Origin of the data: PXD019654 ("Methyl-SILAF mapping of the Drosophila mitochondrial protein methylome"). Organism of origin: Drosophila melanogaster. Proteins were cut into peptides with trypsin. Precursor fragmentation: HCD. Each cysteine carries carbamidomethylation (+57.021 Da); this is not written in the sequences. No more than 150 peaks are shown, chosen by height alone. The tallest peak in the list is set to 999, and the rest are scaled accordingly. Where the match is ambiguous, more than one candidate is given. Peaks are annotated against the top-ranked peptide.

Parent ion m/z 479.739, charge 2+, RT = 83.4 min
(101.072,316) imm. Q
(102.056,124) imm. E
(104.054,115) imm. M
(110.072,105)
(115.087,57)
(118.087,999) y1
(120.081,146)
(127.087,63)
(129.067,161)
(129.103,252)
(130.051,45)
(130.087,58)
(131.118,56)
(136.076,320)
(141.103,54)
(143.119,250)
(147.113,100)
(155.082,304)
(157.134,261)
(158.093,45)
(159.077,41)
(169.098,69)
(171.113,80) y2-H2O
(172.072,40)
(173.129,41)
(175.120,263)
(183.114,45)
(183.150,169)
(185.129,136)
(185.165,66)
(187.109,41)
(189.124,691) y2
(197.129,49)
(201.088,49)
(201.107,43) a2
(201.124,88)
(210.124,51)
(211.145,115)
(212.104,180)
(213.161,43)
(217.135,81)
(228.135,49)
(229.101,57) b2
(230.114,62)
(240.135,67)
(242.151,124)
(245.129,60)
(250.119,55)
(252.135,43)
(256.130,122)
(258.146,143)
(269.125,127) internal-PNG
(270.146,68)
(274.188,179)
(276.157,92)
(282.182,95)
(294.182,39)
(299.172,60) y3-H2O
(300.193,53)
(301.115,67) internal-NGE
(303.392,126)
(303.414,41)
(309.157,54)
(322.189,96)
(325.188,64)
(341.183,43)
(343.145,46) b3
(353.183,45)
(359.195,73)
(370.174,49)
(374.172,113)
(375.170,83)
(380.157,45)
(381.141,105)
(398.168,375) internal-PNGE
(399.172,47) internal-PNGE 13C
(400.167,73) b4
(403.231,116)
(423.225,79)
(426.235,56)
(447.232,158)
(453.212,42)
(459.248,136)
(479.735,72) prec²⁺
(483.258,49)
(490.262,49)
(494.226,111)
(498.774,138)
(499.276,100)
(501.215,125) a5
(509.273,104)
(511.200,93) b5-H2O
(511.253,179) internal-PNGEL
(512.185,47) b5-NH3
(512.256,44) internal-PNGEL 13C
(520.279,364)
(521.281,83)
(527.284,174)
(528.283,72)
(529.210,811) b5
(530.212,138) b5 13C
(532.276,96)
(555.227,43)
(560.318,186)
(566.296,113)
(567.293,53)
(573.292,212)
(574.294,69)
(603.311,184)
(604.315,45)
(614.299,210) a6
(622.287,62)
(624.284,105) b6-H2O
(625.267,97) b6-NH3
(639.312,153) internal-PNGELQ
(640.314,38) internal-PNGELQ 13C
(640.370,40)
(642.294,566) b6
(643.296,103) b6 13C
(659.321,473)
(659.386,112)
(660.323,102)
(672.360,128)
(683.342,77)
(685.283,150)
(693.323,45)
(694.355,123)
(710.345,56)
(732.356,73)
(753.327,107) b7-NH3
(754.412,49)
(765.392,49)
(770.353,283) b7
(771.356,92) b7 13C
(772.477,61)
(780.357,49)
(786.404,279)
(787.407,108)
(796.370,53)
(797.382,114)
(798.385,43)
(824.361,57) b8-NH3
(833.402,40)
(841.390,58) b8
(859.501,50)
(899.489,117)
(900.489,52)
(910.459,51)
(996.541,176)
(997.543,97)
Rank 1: MPNGELQAV (prob. 99%)
Modified residues: none
Chemical formula: C40H67N11O14S
Calculated mass: 957.4590 Da
Bond coverage: 7 of 8
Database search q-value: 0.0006
Neutral mass: 957.463 Da
Residues whose order the peaks leave open: M1-P2